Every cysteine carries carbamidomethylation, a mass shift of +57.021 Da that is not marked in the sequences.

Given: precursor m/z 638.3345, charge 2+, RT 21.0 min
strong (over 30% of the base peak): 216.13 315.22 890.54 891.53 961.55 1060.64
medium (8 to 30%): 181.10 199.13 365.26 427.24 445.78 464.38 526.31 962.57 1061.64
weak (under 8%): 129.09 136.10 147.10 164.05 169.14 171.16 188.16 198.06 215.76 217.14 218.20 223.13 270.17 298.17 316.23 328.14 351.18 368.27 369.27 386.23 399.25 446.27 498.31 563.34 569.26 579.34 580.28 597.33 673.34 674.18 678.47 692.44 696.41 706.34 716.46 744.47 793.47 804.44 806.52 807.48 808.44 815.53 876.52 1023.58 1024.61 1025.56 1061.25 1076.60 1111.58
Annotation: y1-H2O 129.09, y1 147.10, a2 188.16, b2-H2O 198.06, b2-NH3 199.13, b2 216.13, y2 218.20, b3-NH3 298.17, b3 315.22, y3 365.26, b4-H2O 368.27, b4 386.23, y8^2 445.78, y4 464.38, y5 563.34, y6 678.47, b7-NH3 696.41, y7 793.47, y8 890.54, y8 M+1 891.53, y9 961.55, y9 M+1 962.57, y10 1060.64, b11-H2O 1111.58
Match: SQVAPDDVVFAK - 99%
Formula: C57H90N14O19
Theoretical neutral mass: 1274.6507 Da
Mass error: +3.0 ppm
Intensity explained: 71%
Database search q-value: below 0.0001
Organism: Nitrosopumilus maritimus
Stretches of unproven order: S1-Q2

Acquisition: The sample under study is from Nitrosopumilus maritimus SCM1. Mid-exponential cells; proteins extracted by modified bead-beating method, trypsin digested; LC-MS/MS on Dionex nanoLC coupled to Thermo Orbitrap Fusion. Sample details: strain: SCM1; material: whole cells; medium: trace metal clean medium with 1 mM ammonia. The protease here was trypsin. Measured on Orbitrap Fusion. MS2 resolution: low (0.5 m/z tolerance).